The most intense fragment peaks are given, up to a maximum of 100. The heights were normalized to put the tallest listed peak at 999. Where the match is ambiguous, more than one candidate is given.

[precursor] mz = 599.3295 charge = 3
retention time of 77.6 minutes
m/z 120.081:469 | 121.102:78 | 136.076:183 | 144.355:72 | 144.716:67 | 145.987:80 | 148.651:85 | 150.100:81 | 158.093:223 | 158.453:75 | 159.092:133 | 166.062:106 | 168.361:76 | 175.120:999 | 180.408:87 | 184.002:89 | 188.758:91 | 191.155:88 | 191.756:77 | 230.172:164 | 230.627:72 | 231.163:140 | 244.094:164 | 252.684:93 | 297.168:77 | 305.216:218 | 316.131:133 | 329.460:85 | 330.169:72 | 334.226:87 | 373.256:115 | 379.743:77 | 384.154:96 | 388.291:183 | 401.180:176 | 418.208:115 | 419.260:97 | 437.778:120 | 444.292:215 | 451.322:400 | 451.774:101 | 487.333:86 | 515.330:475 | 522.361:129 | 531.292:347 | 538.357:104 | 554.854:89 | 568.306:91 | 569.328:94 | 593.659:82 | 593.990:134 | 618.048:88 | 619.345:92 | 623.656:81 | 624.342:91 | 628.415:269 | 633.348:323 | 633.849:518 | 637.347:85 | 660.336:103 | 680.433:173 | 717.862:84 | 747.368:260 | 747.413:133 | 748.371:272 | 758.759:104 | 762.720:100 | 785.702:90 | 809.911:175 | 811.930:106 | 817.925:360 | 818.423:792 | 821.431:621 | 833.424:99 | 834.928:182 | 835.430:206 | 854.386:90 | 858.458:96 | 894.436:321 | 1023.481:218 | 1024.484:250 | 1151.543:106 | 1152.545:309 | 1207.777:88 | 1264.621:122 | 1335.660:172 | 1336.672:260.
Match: (tmtpro)-RALQEFSELNER, 99%
Chemical formula: C71[13C]7H127N21[15N]2O25
Calculated monoisotopic mass: 1794.9549 Da
Backbone bonds with an ion: 10 of 11
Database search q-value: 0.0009
Protein match: Serine/threonine-protein kinase MRCK beta (Cdc42bpb, Q7TT50)
Order taken from the database: N10-E11
What each peak is:
| m/z | ion |
|---|---|
| 120.081 | imm. F |
| 158.093 | y1-17 |
| 175.120 | y1 |
| 231.163 | b1^2+ |
| 305.216 | tag ion |
| 330.169 | internal SEL |
| 401.180 | y3-17 |
| 418.208 | y3 |
| 451.774 | b5^2+ |
| 515.330 | b2-17 |
| 531.292 | y4 |
| 593.659 | precursor-17^3+ |
| 593.990 | precursor-17^3+ 13C |
| 624.342 | b8-18^2+ |
| 628.415 | b3-17 |
| 633.348 | b8^2+ |
| 660.336 | y5 |
| 747.368 | y6 |
| 894.436 | y7 |
| 1023.481 | y8 |
| 1024.484 | y8 13C |
| 1151.543 | y9 |
| 1264.621 | y10 |
| 1335.660 | y11 |
| 1336.672 | y11 13C |

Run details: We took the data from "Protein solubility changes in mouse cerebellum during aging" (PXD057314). The sample was taken from Mus musculus. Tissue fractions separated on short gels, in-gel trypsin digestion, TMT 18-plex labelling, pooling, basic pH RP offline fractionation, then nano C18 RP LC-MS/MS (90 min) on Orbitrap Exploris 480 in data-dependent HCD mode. Sample details: run type: fraction series; material: cerebellum; fraction: 64. Proteolytic enzyme: trypsin. The fragmentation method was HCD, and the measurements were made on Orbitrap Exploris 480.